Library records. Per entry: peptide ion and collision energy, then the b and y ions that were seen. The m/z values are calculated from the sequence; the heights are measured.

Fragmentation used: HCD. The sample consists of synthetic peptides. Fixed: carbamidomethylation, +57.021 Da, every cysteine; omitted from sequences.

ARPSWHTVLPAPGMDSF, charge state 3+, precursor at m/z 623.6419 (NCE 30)
166.086 [713] y1
228.146 [124] b2
253.118 [497] y2
368.145 [44] y3
368.188 [94] b6^2
418.712 [418] b7^2
468.246 [485] b8^2
524.788 [999] b9^2
573.314 [316] b10^2
598.310 [86] b5
608.833 [757] b11^2
653.260 [398] y6
657.359 [34] b12^2
685.870 [466] b13^2
735.369 [126] b6
751.390 [42] b14^2
808.904 [93] b15^2
836.416 [55] b7
852.420 [56] b16^2
935.485 [262] b8
1048.569 [641] b9
1216.659 [440] b11
1370.733 [37] b13

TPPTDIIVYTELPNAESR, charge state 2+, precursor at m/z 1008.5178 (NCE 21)
175.119 [28] y1
199.108 [167] b2
262.151 [92] y2
296.160 [33] b3
391.194 [46] y3
397.208 [33] b4
512.235 [140] b5
576.274 [19] y5
625.319 [433] b6
673.326 [999] y6
738.403 [569] b7
786.410 [388] y7
837.472 [671] b8
909.468 [419] y16^2
915.453 [320] y8
957.994 [620] y17^2
1000.535 [405] b9
1016.501 [601] y9
1101.583 [149] b10
1179.564 [946] y10
1230.625 [271] b11
1278.632 [796] y11
1343.709 [593] b12
1391.717 [592] y12
1504.801 [156] y13
1619.828 [54] y14
1625.842 [36] b15
1720.875 [36] y15
1754.885 [39] b16
1817.928 [347] y16

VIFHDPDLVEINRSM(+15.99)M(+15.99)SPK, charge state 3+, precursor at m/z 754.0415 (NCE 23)
213.160 [341] b2
244.166 [90] y2
360.228 [88] b3
497.287 [152] b4
548.268 [54] y9^2
612.314 [353] b5
662.323 [235] y11^2
712.300 [37] y6
718.865 [204] y12^2
774.912 [30] b13^2
776.379 [30] y13^2
824.905 [999] y14^2
882.419 [790] y15^2
950.948 [665] y16^2
965.464 [54] b16^2
1008.979 [81] b17^2
1024.482 [810] y17^2
1165.589 [31] b10

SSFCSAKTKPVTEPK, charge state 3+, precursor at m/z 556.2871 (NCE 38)
147.113 [287] y1
175.071 [200] b2
244.166 [999] y2
335.692 [181] y6^2
474.256 [119] y4
514.311 [44] y9^2
573.324 [65] y5
593.346 [146] y11^2
670.377 [519] y6
673.361 [302] y12^2
746.895 [151] y13^2
790.411 [47] y14^2
798.472 [95] y7
869.382 [44] b8
899.520 [167] y8
1027.615 [68] y9
1185.684 [51] y11

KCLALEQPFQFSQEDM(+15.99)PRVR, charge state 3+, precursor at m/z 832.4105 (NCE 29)
175.119 [601] y1
264.174 [60] y4^2
274.187 [82] y2
289.133 [841] b2
337.692 [999] y5^2
395.205 [63] y6^2
402.217 [506] b3
473.254 [451] b4
527.341 [136] y4
567.272 [66] y9^2
586.338 [383] b5
640.806 [103] y10^2
674.377 [503] y5
715.381 [259] b6
789.393 [120] b13^2
789.404 [120] y6
826.896 [848] y13^2
843.439 [274] b7
890.925 [504] y14^2
955.447 [513] y15^2
1011.989 [409] y16^2
1047.507 [600] y17^2
1104.049 [585] y18^2
1184.065 [314] y19^2

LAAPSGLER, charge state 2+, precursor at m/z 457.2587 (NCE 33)
175.119 [121] y1
185.128 [737] b2
256.166 [73] b3
281.153 [7] y5^2
304.162 [23] y2
329.680 [622] y6^2
365.198 [54] y7^2
417.246 [21] y3
474.267 [154] y4
561.299 [533] y5
658.352 [999] y6
729.389 [451] y7
800.426 [293] y8

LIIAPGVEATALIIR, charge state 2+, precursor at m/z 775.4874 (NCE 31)
175.119 [38] y1
227.175 [753] b2
288.203 [24] y2
340.259 [405] b3
401.287 [28] y3
411.297 [116] b4
493.306 [2] y9^2
508.349 [2] b5
514.371 [30] y4
565.371 [5] b6
570.343 [602] y11^2
585.408 [48] y5
605.861 [127] y12^2
664.439 [10] b7
686.456 [85] y6
757.493 [136] y7
793.482 [2] b8
886.536 [208] y8
965.567 [8] b10
985.604 [54] y9
1036.604 [2] b11
1042.625 [136] y10
1139.678 [999] y11
1210.715 [164] y12
1323.799 [91] y13

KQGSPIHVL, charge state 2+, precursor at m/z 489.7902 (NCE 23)
132.102 [16] y1
231.170 [137] y2
257.161 [24] b2
314.182 [10] b3
368.229 [98] y3
374.709 [999] b7^2
401.214 [25] b4
424.243 [986] b8^2
425.743 [46] y8^2
578.366 [69] y5
611.351 [194] b6
665.398 [15] y6
722.420 [205] y7
748.410 [199] b7
847.478 [10] b8
850.478 [220] y8

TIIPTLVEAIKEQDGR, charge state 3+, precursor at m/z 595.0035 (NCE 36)
175.119 [86] y1
215.139 [999] b2
232.140 [446] y2
328.223 [45] b3
347.167 [21] y3
366.685 [27] y6^2
423.227 [20] y7^2
425.276 [20] b4
458.746 [49] y8^2
475.226 [111] y4
523.267 [92] y9^2
572.801 [132] y10^2
604.269 [258] y5
629.344 [178] y11^2
679.867 [227] y12^2
728.394 [484] y13^2
732.363 [450] y6
784.936 [49] y14^2
845.448 [310] y7
916.485 [422] y8
1045.527 [579] y9
1144.596 [371] y10
1257.680 [106] y11
1358.727 [76] y12

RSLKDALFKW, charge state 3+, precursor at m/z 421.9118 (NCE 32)
205.097 [505] y1
243.163 [72] b4^2
244.140 [489] b2
297.176 [43] y4^2
300.677 [937] b5^2
333.192 [797] y2
336.195 [356] b6^2
357.224 [999] b3
392.737 [68] b7^2
480.261 [439] y3
485.319 [708] b4
530.319 [96] b9^2
593.345 [168] y4
600.346 [723] b5
664.382 [139] y5
671.383 [325] b6
779.409 [149] y6
784.468 [385] b7
931.536 [327] b8

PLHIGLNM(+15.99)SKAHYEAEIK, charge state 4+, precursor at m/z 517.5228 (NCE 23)
147.113 [181] y1
211.144 [176] b2
260.197 [673] y2
348.203 [149] b3
376.695 [170] y6^2
439.236 [270] b12^3
461.287 [67] b4
479.566 [118] y12^3
536.268 [320] y14^3
536.605 [373] b14^3
573.963 [412] y15^3
588.306 [58] y10^2
589.319 [155] y5
603.298 [764] b16^3
619.649 [999] y16^3
657.344 [184] y17^3
658.351 [206] b12^2
661.824 [145] y11^2
718.846 [205] y12^2
752.383 [56] y6
803.898 [69] y14^2
904.443 [150] b16^2

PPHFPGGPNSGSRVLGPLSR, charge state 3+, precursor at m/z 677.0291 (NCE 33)
175.119 [45] y1
195.113 [18] b2
332.172 [21] b3
472.288 [7] y4
479.240 [73] b4
529.309 [21] y5
564.828 [6] y11^2
642.393 [18] y6
644.813 [10] b13^2
670.376 [7] y13^2
698.886 [8] y14^2
727.397 [48] y15^2
741.462 [6] y7
775.924 [999] y16^2
779.400 [16] b16^2
849.458 [310] y17^2
884.468 [5] b18^2
917.987 [113] y18^2
966.514 [45] y19^2

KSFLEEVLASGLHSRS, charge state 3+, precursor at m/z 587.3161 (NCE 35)
106.050 [10] y1
216.134 [73] b2
243.625 [321] y4^2
262.151 [45] y2
300.167 [69] y5^2
303.168 [20] b5^2
328.677 [185] y6^2
349.183 [314] y3
367.690 [46] b6^2
372.193 [344] y7^2
407.712 [225] y8^2
417.224 [42] b7^2
464.254 [152] y9^2
473.766 [19] b8^2
476.287 [73] b4
486.242 [549] y4
509.284 [18] b9^2
513.788 [59] y10^2
578.309 [68] y11^2
581.311 [96] b11^2
599.326 [144] y5
605.329 [129] b5
642.831 [75] y12^2
656.347 [537] y6
699.373 [94] y13^2
706.383 [44] b13^2
734.372 [460] b6
743.379 [999] y7
772.907 [47] y14^2
814.417 [969] y8
816.423 [191] y15^2
833.440 [649] b7
927.501 [448] y9
946.524 [199] b8
1017.562 [55] b9
1026.569 [114] y10
1155.612 [78] y11
1161.615 [41] b11
1274.699 [19] b12
1284.654 [55] y12
1397.738 [10] y13

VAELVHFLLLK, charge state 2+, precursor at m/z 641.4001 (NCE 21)
147.113 [314] y1
171.113 [330] b2
260.197 [243] y2
300.155 [435] b3
373.281 [188] y3
385.750 [21] y6^2
413.239 [521] b4
435.284 [29] y7^2
486.365 [98] y4
491.826 [217] y8^2
511.805 [44] b9^2
512.308 [364] b5
556.347 [999] y9^2
568.347 [42] b10^2
591.866 [666] y10^2
633.433 [337] y5
649.367 [269] b6
770.492 [931] y6
796.435 [119] b7
869.561 [508] y7
909.519 [160] b8
982.645 [264] y8
1022.603 [263] b9
1111.687 [235] y9
1135.687 [328] b10
1182.724 [29] y10